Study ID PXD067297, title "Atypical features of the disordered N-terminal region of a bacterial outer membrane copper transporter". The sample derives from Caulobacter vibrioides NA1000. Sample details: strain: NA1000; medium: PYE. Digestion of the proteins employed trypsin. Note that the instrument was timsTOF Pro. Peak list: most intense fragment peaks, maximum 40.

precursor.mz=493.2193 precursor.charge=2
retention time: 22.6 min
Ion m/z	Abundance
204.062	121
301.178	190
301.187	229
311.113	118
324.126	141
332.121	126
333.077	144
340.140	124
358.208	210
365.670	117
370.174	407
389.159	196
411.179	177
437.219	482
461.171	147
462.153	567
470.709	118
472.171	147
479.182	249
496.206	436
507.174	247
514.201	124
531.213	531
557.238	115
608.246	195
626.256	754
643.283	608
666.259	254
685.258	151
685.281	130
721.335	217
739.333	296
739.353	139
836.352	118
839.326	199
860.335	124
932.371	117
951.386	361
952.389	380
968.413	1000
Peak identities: no assignments
Top hit: unknown
Observed mass: 984.424 Da